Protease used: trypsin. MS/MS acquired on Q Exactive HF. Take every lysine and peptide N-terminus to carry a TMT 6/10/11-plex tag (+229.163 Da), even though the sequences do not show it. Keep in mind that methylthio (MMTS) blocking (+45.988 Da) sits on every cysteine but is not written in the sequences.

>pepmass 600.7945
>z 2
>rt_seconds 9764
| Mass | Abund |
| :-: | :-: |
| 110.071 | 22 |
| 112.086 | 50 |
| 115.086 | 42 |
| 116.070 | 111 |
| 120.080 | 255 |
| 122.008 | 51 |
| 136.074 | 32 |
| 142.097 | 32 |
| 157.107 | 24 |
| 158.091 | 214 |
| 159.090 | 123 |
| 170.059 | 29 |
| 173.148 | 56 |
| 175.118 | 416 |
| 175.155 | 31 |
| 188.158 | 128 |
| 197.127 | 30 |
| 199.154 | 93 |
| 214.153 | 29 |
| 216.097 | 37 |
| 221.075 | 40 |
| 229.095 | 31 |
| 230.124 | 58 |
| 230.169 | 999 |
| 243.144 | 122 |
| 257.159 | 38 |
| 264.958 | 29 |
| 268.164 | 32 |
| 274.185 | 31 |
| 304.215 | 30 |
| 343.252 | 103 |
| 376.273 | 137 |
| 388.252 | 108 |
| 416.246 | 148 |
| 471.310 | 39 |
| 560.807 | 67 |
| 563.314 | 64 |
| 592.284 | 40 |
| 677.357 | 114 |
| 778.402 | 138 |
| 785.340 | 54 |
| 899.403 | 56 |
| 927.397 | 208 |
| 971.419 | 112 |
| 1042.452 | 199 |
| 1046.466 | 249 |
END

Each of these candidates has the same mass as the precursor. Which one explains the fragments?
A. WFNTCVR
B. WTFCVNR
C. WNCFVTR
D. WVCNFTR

A, which is WFNTCVR.

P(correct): 0.99
Peak labels: y1 at 175.12, y2 at 274.19, y6 at 785.34, b1 at 416.25, b2 at 563.31, b3 at 677.36, b4 at 778.40, b5 at 927.40, y1-H2O at 157.11, y1-NH3 at 158.09, y2-NH3 at 257.16, a1 at 388.25, a5 at 899.40, p-NH3 2+ at 592.28, immonium R-NH3 at 112.09, immonium F at 120.08, immonium W at 159.09, whole tag at 230.17